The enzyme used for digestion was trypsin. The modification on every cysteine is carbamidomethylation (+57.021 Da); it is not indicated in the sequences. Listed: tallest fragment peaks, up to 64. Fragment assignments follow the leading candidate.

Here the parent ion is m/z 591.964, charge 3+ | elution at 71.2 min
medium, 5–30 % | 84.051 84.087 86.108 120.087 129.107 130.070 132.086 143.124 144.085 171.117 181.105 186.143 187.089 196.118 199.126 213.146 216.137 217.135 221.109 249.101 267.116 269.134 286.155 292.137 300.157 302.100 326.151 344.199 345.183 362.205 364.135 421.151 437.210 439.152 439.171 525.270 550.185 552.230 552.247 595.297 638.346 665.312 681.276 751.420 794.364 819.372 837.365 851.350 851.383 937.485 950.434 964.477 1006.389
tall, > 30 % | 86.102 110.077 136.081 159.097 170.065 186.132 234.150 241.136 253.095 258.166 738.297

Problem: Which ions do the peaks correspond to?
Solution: y2 +SK = 234.150, y3 +Q = 362.205, y4 +Y = 525.270, y5 +L = 638.346, y6 +I = 751.420, y8 +GE = 937.485, y10²⁺ +HD = 595.297, b2 +WV = 286.155, b7 = 837.365, y2-H2O = 216.137, y3-H2O = 344.199, y3-NH3 = 345.183, b7-H2O = 819.372, a1 = 159.097, a2 = 258.166, int(GLE) = 300.157, int(DGE) = 302.100, int(GLEH) = 437.210, int(EHDG) = 439.152

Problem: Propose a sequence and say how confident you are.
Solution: WVGLEHDGEILYQSK
Chance of being right: 0.99

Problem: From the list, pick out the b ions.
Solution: b2 and b7.